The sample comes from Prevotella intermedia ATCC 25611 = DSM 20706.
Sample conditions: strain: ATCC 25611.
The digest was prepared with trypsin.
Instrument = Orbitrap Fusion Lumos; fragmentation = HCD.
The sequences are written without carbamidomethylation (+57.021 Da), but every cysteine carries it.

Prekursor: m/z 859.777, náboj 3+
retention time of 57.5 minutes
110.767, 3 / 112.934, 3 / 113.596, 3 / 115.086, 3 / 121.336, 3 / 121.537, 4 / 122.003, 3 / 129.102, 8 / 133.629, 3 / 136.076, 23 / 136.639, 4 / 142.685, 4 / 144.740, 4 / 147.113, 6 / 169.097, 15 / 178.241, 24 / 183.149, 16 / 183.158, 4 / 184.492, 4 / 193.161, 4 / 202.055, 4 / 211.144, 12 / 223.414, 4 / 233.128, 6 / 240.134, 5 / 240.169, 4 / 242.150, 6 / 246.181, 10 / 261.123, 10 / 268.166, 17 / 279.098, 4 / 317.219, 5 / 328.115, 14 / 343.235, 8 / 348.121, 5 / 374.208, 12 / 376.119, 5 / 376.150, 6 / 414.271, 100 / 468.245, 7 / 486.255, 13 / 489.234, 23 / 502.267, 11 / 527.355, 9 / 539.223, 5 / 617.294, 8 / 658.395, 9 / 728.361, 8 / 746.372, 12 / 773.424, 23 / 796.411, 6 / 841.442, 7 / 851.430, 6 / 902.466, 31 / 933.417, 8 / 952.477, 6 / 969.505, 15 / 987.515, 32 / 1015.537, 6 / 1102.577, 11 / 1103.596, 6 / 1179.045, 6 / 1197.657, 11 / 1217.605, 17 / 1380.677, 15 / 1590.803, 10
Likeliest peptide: EKIDPYLQPLYDSLEDMIPAVK (prob. 0.99)
Modifications: none | Chemical formula: C118H185N25O37S | Theoretical neutral mass: 2576.3084 Da | Bonds covered: 14 of 21 | Measured neutral mass: 2576.309 Da
Assigned peaks: y1-18 at 129.102, immonium Y at 136.076, y1 at 147.113, internal PA at 169.097, internal PL-28 at 183.149, internal PL at 211.144, internal PY-28 at 233.128, b2-18 at 240.134, internal LQ at 242.150, y2 at 246.181, internal PY at 261.123, internal PAV at 268.166, internal YD at 279.098, y3 at 317.219, a3 at 343.235, internal PYL at 374.208, internal EDM at 376.119, internal DPY at 376.150, y4 at 414.271, b4-18 at 468.245, b4 at 486.255, internal IDPY at 489.234, internal PYLQ at 502.267, y5 at 527.355, y6 at 658.395, b6-18 at 728.361, b6 at 746.372, y7 at 773.424, b7-18 at 841.442, y15-17^2+ at 851.430, y8 at 902.466, b8-18 at 969.505, b8 at 987.515, y10 at 1102.577, b10 at 1197.657, y11 at 1217.605, y12 at 1380.677, y14 at 1590.803